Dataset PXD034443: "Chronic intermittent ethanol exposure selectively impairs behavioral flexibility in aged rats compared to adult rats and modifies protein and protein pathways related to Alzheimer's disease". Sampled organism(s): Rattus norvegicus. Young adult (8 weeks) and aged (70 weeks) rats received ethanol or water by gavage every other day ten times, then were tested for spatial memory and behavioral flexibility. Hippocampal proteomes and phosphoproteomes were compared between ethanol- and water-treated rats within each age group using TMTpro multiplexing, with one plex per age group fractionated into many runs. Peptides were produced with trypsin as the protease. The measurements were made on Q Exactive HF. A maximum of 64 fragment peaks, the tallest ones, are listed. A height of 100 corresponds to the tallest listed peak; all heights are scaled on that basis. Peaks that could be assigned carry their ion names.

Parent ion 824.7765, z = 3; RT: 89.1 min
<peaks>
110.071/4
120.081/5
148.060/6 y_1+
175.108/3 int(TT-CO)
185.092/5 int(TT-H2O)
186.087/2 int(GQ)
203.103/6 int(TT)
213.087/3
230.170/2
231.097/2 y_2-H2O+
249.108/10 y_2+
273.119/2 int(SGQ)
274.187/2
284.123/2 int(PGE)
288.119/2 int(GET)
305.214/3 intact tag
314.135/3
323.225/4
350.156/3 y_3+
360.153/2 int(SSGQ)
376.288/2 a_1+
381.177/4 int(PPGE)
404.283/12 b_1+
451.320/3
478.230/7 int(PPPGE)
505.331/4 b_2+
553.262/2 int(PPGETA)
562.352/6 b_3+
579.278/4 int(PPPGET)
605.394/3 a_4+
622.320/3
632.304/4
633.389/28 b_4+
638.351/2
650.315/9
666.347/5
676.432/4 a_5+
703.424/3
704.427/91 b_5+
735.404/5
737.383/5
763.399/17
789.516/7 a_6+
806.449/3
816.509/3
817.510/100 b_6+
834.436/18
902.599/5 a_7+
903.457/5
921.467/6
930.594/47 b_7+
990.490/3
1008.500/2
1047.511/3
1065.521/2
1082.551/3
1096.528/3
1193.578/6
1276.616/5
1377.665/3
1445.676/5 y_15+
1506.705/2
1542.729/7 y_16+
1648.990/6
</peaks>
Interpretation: [+304.2071]-VTGAALIPPPGETALASSGQTTE
Confidence in the match: 0.99
Could also be: none found
PTMs: a TMTpro tag on the N-terminus
Calculated mass: 2471.3080 Da
Precursor mass error: -0.1 ppm
Bonds covered: 11 of 22
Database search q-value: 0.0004